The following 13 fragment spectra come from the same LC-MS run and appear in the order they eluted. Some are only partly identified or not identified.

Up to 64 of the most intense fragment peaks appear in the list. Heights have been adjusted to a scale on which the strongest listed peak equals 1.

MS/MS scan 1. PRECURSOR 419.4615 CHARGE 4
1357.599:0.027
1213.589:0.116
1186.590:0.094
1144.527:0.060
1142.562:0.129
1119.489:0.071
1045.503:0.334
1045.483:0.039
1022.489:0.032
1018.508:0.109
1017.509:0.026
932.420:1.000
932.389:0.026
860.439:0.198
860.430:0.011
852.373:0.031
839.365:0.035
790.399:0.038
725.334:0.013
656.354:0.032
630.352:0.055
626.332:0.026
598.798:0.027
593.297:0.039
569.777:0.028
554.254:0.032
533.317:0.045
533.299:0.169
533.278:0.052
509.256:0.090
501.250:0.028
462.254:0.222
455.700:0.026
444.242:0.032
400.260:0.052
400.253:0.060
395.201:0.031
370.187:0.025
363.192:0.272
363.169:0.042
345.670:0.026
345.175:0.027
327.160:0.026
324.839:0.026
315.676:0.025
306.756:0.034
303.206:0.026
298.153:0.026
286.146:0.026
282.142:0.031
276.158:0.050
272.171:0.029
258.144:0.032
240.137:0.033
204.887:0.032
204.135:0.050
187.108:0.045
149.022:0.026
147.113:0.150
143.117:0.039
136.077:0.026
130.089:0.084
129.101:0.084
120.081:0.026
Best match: GVNLPGAAVDLPAVSEK, carrying a calcium ion in place of two protons (+37.947 Da) at an undetermined site - possible, 40%; anything else - possible, 60%
Annotated peaks: 932.420 b10, 1045.503 b11, 363.192 y3, 462.254 y4, 533.299 y5, 147.113 y1, 1142.562 b12, 1213.589 b13, 129.101 a2, 130.089 y1-NH3, 630.352 y6, 276.158 y2, 187.108 int(VS), 258.144 y2-H2O, 444.242 y4-H2O, 345.175 y3-H2O, 1017.509 a11, 315.676 y6 2+

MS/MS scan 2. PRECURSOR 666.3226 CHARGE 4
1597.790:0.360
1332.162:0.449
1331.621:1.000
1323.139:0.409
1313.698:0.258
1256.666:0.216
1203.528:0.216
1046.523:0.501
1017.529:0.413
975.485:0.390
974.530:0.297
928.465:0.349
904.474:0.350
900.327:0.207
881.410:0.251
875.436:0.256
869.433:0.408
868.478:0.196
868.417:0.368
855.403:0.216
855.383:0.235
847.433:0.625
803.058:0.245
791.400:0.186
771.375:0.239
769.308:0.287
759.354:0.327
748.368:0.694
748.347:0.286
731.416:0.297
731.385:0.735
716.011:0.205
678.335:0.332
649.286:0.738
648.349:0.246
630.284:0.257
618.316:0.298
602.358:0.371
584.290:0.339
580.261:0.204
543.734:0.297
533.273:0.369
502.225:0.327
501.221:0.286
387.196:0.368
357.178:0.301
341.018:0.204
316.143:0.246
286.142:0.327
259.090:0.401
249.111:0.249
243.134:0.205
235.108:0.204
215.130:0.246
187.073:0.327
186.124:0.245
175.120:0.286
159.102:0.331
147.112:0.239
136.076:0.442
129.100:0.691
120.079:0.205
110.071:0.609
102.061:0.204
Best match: KEELEEVAHELAETE[+57.0215]HENTVLR - unlikely, 15%; KEELEEVAHELAE[+57.0215]TEHENTVLR - unlikely, 15%; KEELEEVAHELAETEH[+57.0215]ENTVLR - unlikely, 10%; anything else - possible, 60%
Annotated peaks under the best match: 110.071 imm. H, 602.358 y5, 533.273 b9 2+, 387.196 b3, 1597.790 y13, 928.465 b8, 678.335 y11 2+, 759.354 b19 3+, 731.416 y6, 175.120 y1, 868.478 y7

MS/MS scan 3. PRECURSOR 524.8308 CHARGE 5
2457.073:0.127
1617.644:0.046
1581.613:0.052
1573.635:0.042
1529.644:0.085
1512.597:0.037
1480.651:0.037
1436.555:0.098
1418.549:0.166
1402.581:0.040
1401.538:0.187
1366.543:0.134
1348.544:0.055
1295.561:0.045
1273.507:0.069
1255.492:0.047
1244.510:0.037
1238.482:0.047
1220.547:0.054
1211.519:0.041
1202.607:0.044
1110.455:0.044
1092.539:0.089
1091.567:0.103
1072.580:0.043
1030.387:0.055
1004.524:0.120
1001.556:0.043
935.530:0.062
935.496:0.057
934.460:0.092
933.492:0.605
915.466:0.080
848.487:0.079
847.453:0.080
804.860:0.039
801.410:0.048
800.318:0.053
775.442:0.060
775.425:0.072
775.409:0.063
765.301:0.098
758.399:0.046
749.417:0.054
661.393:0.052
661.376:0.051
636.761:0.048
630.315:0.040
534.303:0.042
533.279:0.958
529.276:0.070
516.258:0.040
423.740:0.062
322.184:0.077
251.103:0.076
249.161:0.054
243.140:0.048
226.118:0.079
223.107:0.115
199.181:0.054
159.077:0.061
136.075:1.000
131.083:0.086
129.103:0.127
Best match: YSNDGAALAELEEQSASANKPNFR plus a calcium ion in place of two protons (+37.947 Da), site not determined - probable, 90%
Annotated peaks: 136.075 imm. Y, 533.279 y4, 933.492 y8, 1401.538 b13, 2457.073 y23, 1004.524 y9, 223.107 a2, 1091.567 y10, 915.466 y8-H2O, 322.184 y2, 251.103 b2, 775.425 y6, 423.740 y7 2+, 159.077 int(SA), 1030.387 b10, 1220.547 y23-NH3 2+, 661.376 y5, 1255.492 b12-NH3, 758.399 y6-NH3, 1202.607 y11-NH3, 516.258 y4-NH3, 1512.597 b14-NH3

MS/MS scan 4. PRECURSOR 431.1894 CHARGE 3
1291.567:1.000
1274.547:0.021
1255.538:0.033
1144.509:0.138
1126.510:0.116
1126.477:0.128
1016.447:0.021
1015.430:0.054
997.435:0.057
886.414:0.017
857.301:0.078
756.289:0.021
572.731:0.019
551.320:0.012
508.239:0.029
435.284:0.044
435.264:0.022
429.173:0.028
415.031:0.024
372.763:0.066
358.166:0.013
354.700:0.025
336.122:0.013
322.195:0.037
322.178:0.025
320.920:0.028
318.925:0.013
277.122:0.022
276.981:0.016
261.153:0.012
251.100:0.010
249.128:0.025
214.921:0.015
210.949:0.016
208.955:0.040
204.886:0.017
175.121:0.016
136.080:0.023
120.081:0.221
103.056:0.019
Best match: FEELNADLFR, carrying a calcium ion in place of two protons (+37.947 Da) at an undetermined site - possible, 40%; anything else - possible, 60%
Annotated peaks: 120.081 imm. F, 1144.509 y9, 1126.477 y9-H2O, 857.301 b7, 997.435 y8-H2O, 435.284 y3, 322.195 y2, 508.239 y8 2+, 249.128 a2, 277.122 b2, 175.121 y1

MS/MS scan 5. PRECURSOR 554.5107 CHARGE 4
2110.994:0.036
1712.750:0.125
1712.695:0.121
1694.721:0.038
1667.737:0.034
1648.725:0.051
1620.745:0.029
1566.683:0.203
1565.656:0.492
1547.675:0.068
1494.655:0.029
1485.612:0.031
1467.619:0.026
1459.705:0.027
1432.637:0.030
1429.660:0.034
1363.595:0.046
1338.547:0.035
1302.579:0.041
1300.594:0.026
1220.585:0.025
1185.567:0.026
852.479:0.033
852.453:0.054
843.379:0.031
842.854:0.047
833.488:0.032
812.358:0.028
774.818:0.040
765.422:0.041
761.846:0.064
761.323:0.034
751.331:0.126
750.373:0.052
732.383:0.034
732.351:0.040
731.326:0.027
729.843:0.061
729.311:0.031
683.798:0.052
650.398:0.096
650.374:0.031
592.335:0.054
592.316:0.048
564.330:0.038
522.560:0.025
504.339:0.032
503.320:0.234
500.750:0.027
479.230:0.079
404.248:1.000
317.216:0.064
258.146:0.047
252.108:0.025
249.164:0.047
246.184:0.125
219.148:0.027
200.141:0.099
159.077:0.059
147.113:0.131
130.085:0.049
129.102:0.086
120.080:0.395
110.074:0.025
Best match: NLHNITGVLM[+15.9949]TDSDFVSAVK, carrying a calcium ion in place of two protons (+37.947 Da) at an undetermined site - probable, 90%
Annotated peaks: 404.248 y4, 1565.656 b14, 120.080 imm. F, 503.320 y5, 147.113 y1, 1712.750 b15, 246.184 y2, 200.141 a2, 650.398 y6, 129.102 y1-H2O, 479.230 b4, 1547.675 b14-H2O, 317.216 y3, 761.846 y14 2+, 729.843 y14-CH4SO 2+, 159.077 int(TG), 852.453 y8, 683.798 y12 2+, 1648.725 b15-CH4SO, 130.085 y1-NH3, 592.316 b5, 258.146 int(TGV), 1363.595 b12, 765.422 y7, 774.818 b14-NH3 2+, 1694.721 b15-H2O, 732.383 b7-H2O, 1432.637 b13-H2O, 812.358 y15 2+, 252.108 int(HN), 110.074 imm. H

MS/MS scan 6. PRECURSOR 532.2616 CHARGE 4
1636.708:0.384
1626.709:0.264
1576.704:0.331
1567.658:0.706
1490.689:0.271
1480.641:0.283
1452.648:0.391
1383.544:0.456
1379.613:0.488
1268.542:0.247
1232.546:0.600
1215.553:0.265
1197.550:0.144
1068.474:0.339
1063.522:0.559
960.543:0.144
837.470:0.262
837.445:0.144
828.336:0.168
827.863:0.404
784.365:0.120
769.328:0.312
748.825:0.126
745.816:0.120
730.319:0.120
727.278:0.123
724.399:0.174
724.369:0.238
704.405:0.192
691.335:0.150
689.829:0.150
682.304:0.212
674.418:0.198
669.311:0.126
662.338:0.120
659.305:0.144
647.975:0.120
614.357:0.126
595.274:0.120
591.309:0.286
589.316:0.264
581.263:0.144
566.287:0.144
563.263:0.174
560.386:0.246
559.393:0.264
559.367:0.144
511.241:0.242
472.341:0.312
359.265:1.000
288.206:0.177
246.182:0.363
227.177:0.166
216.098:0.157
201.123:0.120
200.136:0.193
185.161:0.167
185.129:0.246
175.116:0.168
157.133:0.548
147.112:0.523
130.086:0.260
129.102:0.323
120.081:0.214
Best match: AILQQLGLNSTC[+57.0215]DDSILVK plus a calcium ion in place of two protons (+37.947 Da), site not determined - possible, 40%; anything else - possible, 60%
Annotated peaks: 359.265 y3, 1567.658 b14, 1063.522 parent 2+, 157.133 a2, 147.112 y1, 1452.648 b13, 1636.708 b15-H2O, 246.182 y2, 129.102 y1-H2O, 472.341 y4, 130.086 y1-NH3, 185.129 b2, 674.418 y6, 730.319 y13 2+

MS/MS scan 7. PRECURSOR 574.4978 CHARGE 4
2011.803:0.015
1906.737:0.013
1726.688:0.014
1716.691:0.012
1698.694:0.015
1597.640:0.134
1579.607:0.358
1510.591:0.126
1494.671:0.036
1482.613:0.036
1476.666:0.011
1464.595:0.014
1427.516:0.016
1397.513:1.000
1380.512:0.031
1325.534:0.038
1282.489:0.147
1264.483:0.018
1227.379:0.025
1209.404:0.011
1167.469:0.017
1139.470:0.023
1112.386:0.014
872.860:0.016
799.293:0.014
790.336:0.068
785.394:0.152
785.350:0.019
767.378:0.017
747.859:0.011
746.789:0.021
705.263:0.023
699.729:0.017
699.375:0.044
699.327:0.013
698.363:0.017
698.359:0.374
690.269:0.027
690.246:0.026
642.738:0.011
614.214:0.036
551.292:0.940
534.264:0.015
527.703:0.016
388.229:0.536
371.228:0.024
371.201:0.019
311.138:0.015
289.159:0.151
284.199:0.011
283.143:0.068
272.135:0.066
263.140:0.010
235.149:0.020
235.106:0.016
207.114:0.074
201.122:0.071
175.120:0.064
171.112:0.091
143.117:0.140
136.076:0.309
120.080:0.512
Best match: AVISPDGEC[+57.0215]SIDDLSFYVNR, carrying a calcium ion in place of two protons (+37.947 Da) at an undetermined site - probable, 90%
Annotated peaks: 1397.513 b13, 551.292 y4, 388.229 y3, 120.080 imm. F, 1579.607 b15-H2O, 136.076 imm. Y, 785.394 y6, 289.159 y2, 1282.489 b12, 143.117 a2, 1597.640 b15, 1510.591 b14, 171.112 b2, 207.114 int(SF-CO), 201.122 int(IS), 283.143 int(FY-CO), 272.135 y2-NH3, 175.120 y1, 1482.613 a14, 371.228 b4, 1139.470 a11, 371.201 y3-NH3, 1264.483 b12-H2O, 1167.469 b11, 698.363 y5, 767.378 y6-H2O, 235.106 int(SF), 534.264 y4-NH3, 2011.803 y17, 311.138 int(FY), 1726.688 b16-H2O, 1906.737 y16-H2O, 284.199 b3, 263.140 int(YV)

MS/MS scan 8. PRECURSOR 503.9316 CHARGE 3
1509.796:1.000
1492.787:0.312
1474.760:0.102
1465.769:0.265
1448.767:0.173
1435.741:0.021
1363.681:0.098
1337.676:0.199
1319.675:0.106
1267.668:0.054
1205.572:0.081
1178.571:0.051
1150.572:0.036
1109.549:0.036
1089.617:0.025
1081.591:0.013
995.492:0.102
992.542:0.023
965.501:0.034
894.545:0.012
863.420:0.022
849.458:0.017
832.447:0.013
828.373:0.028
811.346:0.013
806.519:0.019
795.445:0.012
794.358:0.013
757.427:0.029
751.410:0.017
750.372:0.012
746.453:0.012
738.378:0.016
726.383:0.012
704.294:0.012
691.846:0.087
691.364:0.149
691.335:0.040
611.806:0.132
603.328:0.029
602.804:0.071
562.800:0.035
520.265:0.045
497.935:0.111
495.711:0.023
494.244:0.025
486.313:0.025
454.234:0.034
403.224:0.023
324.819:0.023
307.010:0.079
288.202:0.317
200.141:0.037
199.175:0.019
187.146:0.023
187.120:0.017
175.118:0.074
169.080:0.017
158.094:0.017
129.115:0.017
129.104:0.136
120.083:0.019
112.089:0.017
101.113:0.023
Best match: KNIDLTAIISDLR, carrying a calcium ion in place of two protons (+37.947 Da) at an undetermined site - probable, 90%
Annotated peaks: 1509.796 parent, 288.202 y2, 691.364 y12 2+, 611.806 b11 2+, 497.935 parent-H2O 3+, 1363.681 y12-H2O, 1205.572 b11-NH3, 175.118 y1, 602.804 b11-H2O 2+, 1267.668 y11, 454.234 b8 2+, 403.224 y3, 129.115 imm. R, 158.094 y1-NH3, 794.358 b7

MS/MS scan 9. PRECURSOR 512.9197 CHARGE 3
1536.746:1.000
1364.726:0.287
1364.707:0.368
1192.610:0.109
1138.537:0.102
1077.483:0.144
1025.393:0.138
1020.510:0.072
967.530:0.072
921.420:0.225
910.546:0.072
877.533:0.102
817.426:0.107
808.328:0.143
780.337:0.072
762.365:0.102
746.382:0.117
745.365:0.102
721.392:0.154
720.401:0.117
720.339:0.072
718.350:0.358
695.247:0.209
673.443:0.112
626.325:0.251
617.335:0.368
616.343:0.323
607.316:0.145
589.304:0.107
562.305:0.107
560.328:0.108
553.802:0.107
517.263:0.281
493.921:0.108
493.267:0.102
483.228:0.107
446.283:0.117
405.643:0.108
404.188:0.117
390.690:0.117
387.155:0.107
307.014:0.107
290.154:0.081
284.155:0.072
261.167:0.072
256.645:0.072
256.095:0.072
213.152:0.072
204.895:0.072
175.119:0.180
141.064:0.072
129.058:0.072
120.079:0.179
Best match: GDLELEIIVLNDR + a calcium ion in place of two protons (+37.947 Da) (site open) - probable, 90%
Annotated peaks: 1536.746 parent, 1364.707 y11, 616.343 y5, 517.263 y4, 626.325 y10 2+, 921.420 b8, 695.247 b6, 175.119 y1, 808.328 b7, 404.188 y3, 387.155 y3-NH3, 1020.510 b9

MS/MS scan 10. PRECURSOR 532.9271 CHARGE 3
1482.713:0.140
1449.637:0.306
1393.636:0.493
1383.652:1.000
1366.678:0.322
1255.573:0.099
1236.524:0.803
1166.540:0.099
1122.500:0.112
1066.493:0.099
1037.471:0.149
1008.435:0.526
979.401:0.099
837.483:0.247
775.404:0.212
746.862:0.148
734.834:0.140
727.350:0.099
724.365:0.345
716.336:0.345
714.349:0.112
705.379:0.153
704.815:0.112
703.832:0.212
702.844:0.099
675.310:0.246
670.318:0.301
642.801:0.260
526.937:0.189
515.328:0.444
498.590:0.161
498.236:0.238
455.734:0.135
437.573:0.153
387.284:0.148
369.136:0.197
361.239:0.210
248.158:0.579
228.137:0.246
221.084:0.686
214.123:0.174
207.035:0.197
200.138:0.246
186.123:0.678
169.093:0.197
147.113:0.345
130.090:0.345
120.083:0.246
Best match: NVVTQLEADLDITK plus a calcium ion in place of two protons (+37.947 Da), site not determined - probable, 90%
Annotated peaks: 1383.652 y12, 1236.524 b11, 186.123 a2, 248.158 y2, 1008.435 b9, 147.113 y1, 642.801 y11 2+, 775.404 y7, 361.239 y3, 526.937 parent-H2O 3+, 1037.471 y9-H2O, 1482.713 y13, 1166.540 y10-NH3

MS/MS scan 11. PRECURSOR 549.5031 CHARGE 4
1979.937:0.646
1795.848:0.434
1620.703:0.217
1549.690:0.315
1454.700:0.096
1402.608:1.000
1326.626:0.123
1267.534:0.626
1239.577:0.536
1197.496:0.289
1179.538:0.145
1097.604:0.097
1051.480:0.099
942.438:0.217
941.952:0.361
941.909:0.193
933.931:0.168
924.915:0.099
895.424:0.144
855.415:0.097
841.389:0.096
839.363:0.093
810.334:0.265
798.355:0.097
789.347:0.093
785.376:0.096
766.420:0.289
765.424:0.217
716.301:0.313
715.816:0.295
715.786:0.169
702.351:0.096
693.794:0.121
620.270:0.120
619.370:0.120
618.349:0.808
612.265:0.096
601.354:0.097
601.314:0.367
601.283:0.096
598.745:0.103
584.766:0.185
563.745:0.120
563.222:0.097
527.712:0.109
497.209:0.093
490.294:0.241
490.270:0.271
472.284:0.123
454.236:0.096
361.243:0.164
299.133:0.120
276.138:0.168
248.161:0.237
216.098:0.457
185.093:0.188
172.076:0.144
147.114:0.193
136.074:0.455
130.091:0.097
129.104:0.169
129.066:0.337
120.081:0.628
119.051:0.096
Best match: unassigned

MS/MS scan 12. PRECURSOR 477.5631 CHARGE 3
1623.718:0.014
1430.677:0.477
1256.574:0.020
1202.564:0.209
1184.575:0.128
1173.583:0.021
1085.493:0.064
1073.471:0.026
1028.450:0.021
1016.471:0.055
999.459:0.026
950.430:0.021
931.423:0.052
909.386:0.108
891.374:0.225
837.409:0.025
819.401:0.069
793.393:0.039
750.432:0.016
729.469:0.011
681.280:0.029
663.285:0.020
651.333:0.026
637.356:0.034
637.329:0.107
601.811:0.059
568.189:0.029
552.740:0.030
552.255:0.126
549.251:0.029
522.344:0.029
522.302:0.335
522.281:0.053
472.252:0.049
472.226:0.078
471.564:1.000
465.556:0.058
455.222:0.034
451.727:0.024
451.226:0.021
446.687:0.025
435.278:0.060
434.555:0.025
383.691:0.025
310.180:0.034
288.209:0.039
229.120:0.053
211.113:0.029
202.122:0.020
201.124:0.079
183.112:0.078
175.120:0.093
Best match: EVVSDLIDSFLR with a calcium ion in place of two protons (+37.947 Da); the site is not settled - probable, 90%
Annotated peaks: 471.564 parent-H2O 3+, 1430.677 parent, 522.302 y4, 891.374 b8-H2O, 1202.564 y10, 1184.575 y10-H2O, 552.255 y9 2+, 909.386 b8, 637.329 y5, 175.120 y1, 201.124 a2, 1085.493 y9-H2O, 435.278 y3, 1016.471 y8, 229.120 b2, 288.209 y2, 310.180 b3-H2O, 568.189 b5, 681.280 b6, 651.333 y11 2+, 999.459 y8-NH3, 434.555 y11 3+, 1256.574 b11

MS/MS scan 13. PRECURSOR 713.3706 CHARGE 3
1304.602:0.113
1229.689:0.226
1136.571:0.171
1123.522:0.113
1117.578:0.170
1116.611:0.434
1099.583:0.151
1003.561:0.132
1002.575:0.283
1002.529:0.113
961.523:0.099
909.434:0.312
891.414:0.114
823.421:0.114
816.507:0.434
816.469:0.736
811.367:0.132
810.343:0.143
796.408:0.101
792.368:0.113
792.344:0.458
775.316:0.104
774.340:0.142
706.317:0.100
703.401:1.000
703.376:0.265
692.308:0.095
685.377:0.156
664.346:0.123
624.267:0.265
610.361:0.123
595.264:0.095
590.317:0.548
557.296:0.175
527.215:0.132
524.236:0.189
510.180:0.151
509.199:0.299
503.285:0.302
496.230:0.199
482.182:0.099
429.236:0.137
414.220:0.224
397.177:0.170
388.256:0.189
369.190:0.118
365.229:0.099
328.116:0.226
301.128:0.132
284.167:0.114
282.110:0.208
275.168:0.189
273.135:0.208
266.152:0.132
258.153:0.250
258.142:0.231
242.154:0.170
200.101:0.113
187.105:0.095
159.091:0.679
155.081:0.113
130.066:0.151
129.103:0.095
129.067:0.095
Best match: QAPS[+27.9949]DPVSVLNWLLSDLQK - likely, 80%; anything else - unlikely, 20%
Annotated peaks: 703.401 y6, 816.469 y7, 159.091 imm. W, 590.317 y5, 792.344 b8-H2O, 1116.611 y9, 909.434 b9, 503.285 y4, 509.199 b5-H2O, 1002.575 y8, 624.267 b6, 258.142 y2-NH3, 328.116 int(PS[+27.9949]D), 1229.689 y10, 275.168 y2, 388.256 y3, 524.236 int(PS[+27.9949]DPV), 1136.571 b11, 685.377 y6-H2O, 510.180 b5-NH3, 1099.583 y9-NH3, 429.236 int(LLSD), 527.215 b5, 610.361 int(PVSVLN), 891.414 b9-H2O, 200.101 b2, 706.317 b7-NH3, 129.103 y1-H2O

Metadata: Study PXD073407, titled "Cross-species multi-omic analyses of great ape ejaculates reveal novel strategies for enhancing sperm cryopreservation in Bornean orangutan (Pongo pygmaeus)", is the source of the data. Species in the dataset: Pan troglodytes and Pongo pygmaeus. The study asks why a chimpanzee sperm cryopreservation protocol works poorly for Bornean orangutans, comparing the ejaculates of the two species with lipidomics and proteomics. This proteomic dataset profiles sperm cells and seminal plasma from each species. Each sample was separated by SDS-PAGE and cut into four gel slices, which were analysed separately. Conditions of this sample: material: sperm cells. Protease: trypsin. Data acquired on Orbitrap Fusion.